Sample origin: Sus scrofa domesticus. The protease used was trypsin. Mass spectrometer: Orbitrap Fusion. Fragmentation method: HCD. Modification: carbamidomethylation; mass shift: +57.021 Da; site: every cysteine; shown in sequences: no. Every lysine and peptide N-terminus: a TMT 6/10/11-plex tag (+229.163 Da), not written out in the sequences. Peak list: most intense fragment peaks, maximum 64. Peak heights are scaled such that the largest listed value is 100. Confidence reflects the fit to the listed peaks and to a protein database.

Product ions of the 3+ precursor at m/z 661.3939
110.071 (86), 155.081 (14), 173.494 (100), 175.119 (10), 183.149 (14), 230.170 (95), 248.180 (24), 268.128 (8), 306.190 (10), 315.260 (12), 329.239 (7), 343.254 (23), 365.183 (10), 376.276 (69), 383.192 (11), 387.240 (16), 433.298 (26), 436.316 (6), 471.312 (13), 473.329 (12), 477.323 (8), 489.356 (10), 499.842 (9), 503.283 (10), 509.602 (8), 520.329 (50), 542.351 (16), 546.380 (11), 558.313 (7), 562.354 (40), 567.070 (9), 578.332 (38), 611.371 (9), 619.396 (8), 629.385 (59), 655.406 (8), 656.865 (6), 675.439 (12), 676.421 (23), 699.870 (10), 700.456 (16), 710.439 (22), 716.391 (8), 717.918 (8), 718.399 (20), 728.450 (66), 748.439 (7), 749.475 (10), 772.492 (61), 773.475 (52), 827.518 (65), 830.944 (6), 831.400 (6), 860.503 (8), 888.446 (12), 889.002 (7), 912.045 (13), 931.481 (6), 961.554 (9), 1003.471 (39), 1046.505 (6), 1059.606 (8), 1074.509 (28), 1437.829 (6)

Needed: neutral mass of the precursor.
1981.160 Da. Working: subtract the proton mass 1.00728 from the m/z, then multiply by 3.

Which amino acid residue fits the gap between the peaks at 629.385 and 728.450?
A residue mass of 99.068, that of valine (V), matches the observed gap of 99.065.

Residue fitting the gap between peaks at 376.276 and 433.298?
Gap 57.022: glycine (G), residue mass 57.021.

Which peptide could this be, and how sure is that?
* LQASVVPPTSPGVSGK (0.99)

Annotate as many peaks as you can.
{"y(1) +K": 376.276, "y(2) +G": 433.298, "y(3) +S": 520.329, "y(4) +V": 619.396, "y(5) +G": 676.421, "y(6) +P": 773.475, "y(6)²⁺": 387.240, "y(7) +S": 860.503, "y(8) +T": 961.554, "y(10)²⁺ +PP": 578.332, "b(1) +L": 343.254, "b(2) +Q": 471.312, "b(3) +A": 542.351, "b(4) +S": 629.385, "b(5) +V": 728.450, "b(6) +V": 827.518, "b(4)-H2O": 611.371, "b(5)-H2O": 710.439, "a(1)": 315.260, "a(5)": 700.456, "int(PG)": 155.081, "int(PPTS)": 383.192, "whole tag": 230.170}

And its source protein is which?
Collagen alpha-3(VI) chain (COL6A3, A0A8D0XST9), residues 1215 to 1230 (other genes whose proteins hold it: 83).

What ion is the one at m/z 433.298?
Ion y(2) is the peak at m/z 433.298: the last 2 residues (GK), charge 1+.

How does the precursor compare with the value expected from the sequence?
Compared with the calculated m/z (661.3944), the error amounts to -0.8 ppm.

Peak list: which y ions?
y1, y2, y3, y4, y5, y6, y7, y8 and y10.